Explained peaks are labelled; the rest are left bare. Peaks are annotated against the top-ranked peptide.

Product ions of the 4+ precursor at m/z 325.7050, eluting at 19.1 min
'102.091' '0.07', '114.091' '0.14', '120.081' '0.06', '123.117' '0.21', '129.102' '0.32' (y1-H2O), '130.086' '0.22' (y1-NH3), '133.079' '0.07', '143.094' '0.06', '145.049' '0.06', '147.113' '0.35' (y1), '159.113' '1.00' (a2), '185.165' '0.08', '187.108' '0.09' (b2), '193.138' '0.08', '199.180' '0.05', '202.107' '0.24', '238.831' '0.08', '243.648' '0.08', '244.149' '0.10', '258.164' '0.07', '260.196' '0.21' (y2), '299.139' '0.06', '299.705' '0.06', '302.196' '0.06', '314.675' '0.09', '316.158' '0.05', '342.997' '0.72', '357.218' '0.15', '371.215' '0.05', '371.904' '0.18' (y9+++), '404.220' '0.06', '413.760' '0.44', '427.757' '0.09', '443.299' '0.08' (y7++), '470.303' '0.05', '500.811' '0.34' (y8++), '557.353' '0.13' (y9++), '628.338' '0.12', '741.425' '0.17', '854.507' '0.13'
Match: SVIDRKDLIIK
Estimated confidence: 0.99
Other possibilities: none in contention
Modifications: none
Theoretical neutral mass: 1298.7922 Da
Error: -1.0 ppm
Intensity explained: 44%
Bonds covered: 5 of 10
Protein's organism: Homo sapiens
Measured neutral mass: 1298.791 Da
Order not shown by the fragments: S1-V2, R5-I9

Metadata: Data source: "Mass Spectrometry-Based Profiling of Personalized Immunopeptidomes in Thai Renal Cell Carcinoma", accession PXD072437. The sample originates from Homo sapiens. Sample preparation did not include digestion with a protease. Source instrument: Q Exactive HF.